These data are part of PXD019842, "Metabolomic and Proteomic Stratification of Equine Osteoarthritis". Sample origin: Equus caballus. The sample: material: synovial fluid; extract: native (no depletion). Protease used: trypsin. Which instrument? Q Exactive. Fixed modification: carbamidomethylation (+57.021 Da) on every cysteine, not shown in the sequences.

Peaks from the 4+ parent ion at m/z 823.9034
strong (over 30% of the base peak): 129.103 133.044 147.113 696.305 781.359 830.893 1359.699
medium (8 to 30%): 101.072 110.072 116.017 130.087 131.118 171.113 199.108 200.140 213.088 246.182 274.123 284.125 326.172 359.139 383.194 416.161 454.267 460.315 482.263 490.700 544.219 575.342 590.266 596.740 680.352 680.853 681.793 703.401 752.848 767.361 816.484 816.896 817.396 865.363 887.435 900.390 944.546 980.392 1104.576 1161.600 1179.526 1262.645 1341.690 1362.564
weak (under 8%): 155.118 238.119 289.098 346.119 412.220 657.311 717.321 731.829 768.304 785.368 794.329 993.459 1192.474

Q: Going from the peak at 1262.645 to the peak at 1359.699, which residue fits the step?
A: That is a gap of 97.054, so it matches proline (P) (residue mass 97.053).

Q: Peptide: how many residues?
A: Residues: 31.

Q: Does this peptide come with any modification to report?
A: No modification to report.

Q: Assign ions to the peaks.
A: y1 +K (147.113), y2 +V (246.182), y4 +TL (460.315), y5 +D (575.342), y6 +Q (703.401), y7 +L (816.484), y8 +Q (944.546), y9 +C (1104.576), y10 +G (1161.600), y11 +T (1262.645), y12 +P (1359.699), y12²⁺ (680.352), b2 +KA (200.140), b4 +PD (412.220), b10 (993.459), b12 +AD (1179.526), b12²⁺ (590.266), b14²⁺ +PD (696.305), b15²⁺ +L (752.848), b16²⁺ +G (781.359), b17²⁺ +V (830.893), b18²⁺ +L (887.435), y1-H2O (129.103), y1-NH3 (130.087), y12-H2O (1341.690), internal LG (171.113), internal PT (199.108), internal PD (213.088), internal LC (274.123), internal APD (284.125), internal CQ (289.098), internal PDL (326.172), internal GCQ (346.119), internal CPT (359.139), internal PDLG (383.194), internal CPTG (416.161), internal PDLGV (482.263), internal PTGCQ (544.219), imm. Q (101.072), imm. H (110.072), imm. C(cam) (133.044), y12²⁺ 13C (680.853)

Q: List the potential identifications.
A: KAPDAGGCVHADPDLGVLCPTGCQLQDTLVK
Probability correct: 0.99

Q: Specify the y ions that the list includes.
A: y1, y2, y4, y5, y6, y7, y8, y9, y10, y11 and y12.

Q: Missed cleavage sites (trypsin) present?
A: The peptide has 1, after K1.